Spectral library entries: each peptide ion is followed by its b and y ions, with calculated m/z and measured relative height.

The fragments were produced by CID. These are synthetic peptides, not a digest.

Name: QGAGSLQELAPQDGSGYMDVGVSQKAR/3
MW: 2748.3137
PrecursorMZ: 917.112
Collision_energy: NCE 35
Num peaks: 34
373.219 10 y7++
374.251 10 y3
422.754 30 y8++
480.267 30 y9++
589.342 60 y5
627.319 10 y11++
655.830 30 y12++
688.410 20 y6
699.346 30 y13++
727.856 160 y14++
745.432 90 y7
771.363 20 b8
785.370 30 y15++
844.500 80 y8
849.399 30 y16++
884.447 60 b9
897.926 999 y17++
933.444 360 y18++
955.484 60 b10
959.527 40 y9
989.986 230 y19++
1054.507 210 y20++
1090.567 40 y10
1118.537 180 y21++
1175.079 100 y22++
1180.596 20 b12
1218.595 20 y23++
1247.106 90 y24++
1252.590 30 b25++
1253.631 10 y11
1282.624 20 y25++
1288.108 10 b26++
1310.652 10 y12
1454.706 30 y14

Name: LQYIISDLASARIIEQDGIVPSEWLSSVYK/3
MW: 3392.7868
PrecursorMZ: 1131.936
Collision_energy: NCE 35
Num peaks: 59
496.277 10 y4
518.297 10 b4
583.309 20 y5
598.303 40 y10++
631.381 10 b5
647.838 40 y11++
666.370 20 b12++
696.393 20 y6
704.380 10 y12++
718.413 10 b6
722.912 20 b13++
779.454 10 b14++
790.404 20 y14++
833.440 20 b7
843.975 10 b15++
854.433 30 y15++
882.472 40 y7
908.004 40 b16++
918.954 20 y16++
946.524 20 b8
965.518 60 b17++
975.496 30 y17++
994.028 260 b18++
1011.515 30 y8
1017.562 50 b9
1032.038 20 y18++
1050.570 430 b19++
1098.547 40 y9
1100.105 619 b20++
1104.594 140 b10
1110.089 90 y19++
1145.608 20 y20++
1175.631 30 b11
1189.124 100 y21++
1192.147 20 b22++
1195.599 999 y10
1224.642 50 y22++
1256.668 20 b23++
1281.184 30 y23++
1294.668 400 y11
1331.732 50 b12
1338.698 30 y24++
1349.708 20 b24++
1382.214 40 y25++
1406.250 20 b25++
1407.752 50 y12
1438.756 80 y26++
1444.816 40 b13
1449.766 30 b26++
1464.773 60 y13
1493.282 20 b27++
1495.298 50 y27++
1542.816 30 b28++
1557.900 70 b14
1576.829 90 y28++
1579.800 20 y14
1624.348 30 b29++
1686.943 20 b15
1836.901 10 y16

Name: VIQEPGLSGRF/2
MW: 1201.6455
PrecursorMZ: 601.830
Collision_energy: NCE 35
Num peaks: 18
213.160 80 b2
341.218 170 b3
367.203 150 y7++
379.209 70 y3
466.241 170 y4
470.261 400 b4
495.754 490 y9++
519.291 130 b10++
552.296 70 y10++
567.314 20 b5
579.325 70 y5
624.335 10 b6
636.346 40 y6
733.399 999 y7
737.419 80 b7
824.451 40 b8
862.442 300 y8
990.500 220 y9

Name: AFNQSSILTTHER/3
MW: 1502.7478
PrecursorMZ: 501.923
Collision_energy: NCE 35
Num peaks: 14
219.113 130 b2
322.162 10 y5++
333.156 20 b3
435.246 20 y7++
461.214 20 b4
478.762 130 y8++
522.278 150 y9++
542.268 10 y4
548.246 10 b5
586.307 150 y10++
635.278 120 b6
643.316 999 y5
665.325 20 b12++
716.863 50 y12++

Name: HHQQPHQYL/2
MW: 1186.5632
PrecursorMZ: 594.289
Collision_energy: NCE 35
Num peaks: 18
266.125 30 b4++
275.125 330 b2
295.165 60 y2
383.181 110 b6++
403.184 20 b3
423.224 50 y3
447.210 999 b7++
525.759 639 y8++
528.742 859 b8++
531.242 380 b4
560.283 60 y4
628.295 60 b5
657.336 350 y5
765.354 300 b6
785.394 40 y6
893.413 60 b7
913.453 170 y7
1050.512 20 y8

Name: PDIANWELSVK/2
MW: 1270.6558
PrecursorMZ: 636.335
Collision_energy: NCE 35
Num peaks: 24
213.087 350 b2
246.181 60 y2
288.174 20 y5++
326.171 280 b3
333.213 200 y3
381.213 20 y6++
397.208 160 b4
438.235 10 y7++
446.297 270 y4
473.753 20 y8++
511.251 140 b5
530.295 70 y9++
575.340 380 y5
587.809 40 y10++
697.330 100 b6
761.419 460 y6
826.373 110 b7
875.462 829 y7
939.457 110 b8
946.499 999 y8
1026.489 70 b9
1059.583 549 y9
1125.557 60 b10
1174.610 210 y10

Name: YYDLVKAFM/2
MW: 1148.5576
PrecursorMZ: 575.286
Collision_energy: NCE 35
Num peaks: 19
297.127 120 y2
327.134 340 b2
368.164 40 y3
391.708 50 b6++
412.223 20 y7++
427.226 20 b7++
442.161 320 b3
493.754 80 y8++
496.259 350 y4
500.761 90 b8++
555.245 160 b4
595.327 410 y5
654.313 240 b5
708.411 200 y6
782.408 40 b6
823.438 999 y7
853.445 140 b7
986.502 50 y8
1000.514 400 b8

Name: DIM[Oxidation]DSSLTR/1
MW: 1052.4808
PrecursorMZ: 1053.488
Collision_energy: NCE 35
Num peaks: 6
389.251 10 y3
476.283 40 y4
563.315 999 y5
678.342 60 y6
825.377 10 y7
938.461 420 y8

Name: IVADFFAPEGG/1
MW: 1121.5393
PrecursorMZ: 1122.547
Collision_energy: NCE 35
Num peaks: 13
359.156 80 y4
399.224 20 b4
430.193 90 y5
546.292 20 b5
577.262 50 y6
693.361 170 b6
724.330 30 y7
764.398 999 b7
839.357 30 y8
861.451 20 b8
910.394 30 y9
990.493 160 b9
1047.515 190 b10

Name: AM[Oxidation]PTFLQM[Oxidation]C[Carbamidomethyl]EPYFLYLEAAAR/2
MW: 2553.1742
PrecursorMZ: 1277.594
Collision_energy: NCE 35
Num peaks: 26
388.230 20 y4
517.273 30 y5
630.357 60 y6
677.333 20 b6
793.420 110 y7
805.391 30 b7
906.504 80 y8
939.432 10 y15++
952.427 40 b8
1053.573 60 y9
1069.508 30 y17++
1112.457 40 b9
1168.558 999 y19++
1216.636 20 y10
1241.500 90 b10
1242.076 70 y20++
1313.689 280 y11
1442.731 80 y12
1501.616 20 b12
1602.762 110 y13
1648.684 20 b13
1749.797 100 y14
1761.769 30 b14
1877.856 90 y15
1924.832 20 b15
1990.940 40 y16

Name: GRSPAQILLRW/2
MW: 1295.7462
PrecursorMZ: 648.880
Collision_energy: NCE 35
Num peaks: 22
205.097 115 y1
214.130 115 b2
301.162 115 b3
361.198 77 y2
412.243 77 b8++
468.785 77 b9++
469.252 38 b5
474.282 77 y3
498.803 77 y8++
546.835 999 b10++
587.366 192 y4
597.310 154 b6
620.370 230 y10++
700.450 154 y5
710.394 192 b7
823.478 230 b8
828.509 154 y6
899.546 77 y7
936.562 230 b9
996.599 307 y8
1083.631 384 y9
1092.664 115 b10

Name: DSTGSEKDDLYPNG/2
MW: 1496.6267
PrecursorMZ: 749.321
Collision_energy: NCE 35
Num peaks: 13
287.135 370 y3
450.198 110 y4
577.210 10 b6
648.291 20 y12++
654.783 30 b12++
705.305 30 b7
711.805 60 b13++
921.431 10 y8
935.359 10 b9
1048.443 170 b10
1050.474 10 y9
1194.527 40 y11
1211.506 999 b11

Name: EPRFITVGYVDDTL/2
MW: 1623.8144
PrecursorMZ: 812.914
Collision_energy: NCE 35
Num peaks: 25
233.150 35 y2
348.177 35 y3
383.204 18 b3
463.203 140 y4
530.272 53 b4
562.272 456 y5
581.816 53 b10++
643.356 245 b5
696.843 70 b12++
699.867 70 y12++
725.335 193 y6
744.404 123 b6
747.367 648 b13++
748.393 70 y13++
782.357 999 y7
843.472 543 b7
881.425 333 y8
900.494 70 b8
982.473 543 y9
1063.557 315 b9
1095.557 53 y10
1162.625 245 b10
1242.625 35 y11
1277.652 53 b11
1392.679 53 b12

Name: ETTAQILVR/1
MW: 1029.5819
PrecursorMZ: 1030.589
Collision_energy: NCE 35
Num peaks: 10
387.271 30 y3
500.355 60 y4
531.241 80 b5
628.414 90 y5
644.325 160 b6
699.451 140 y6
757.409 120 b7
800.499 100 y7
856.477 80 b8
901.547 999 y8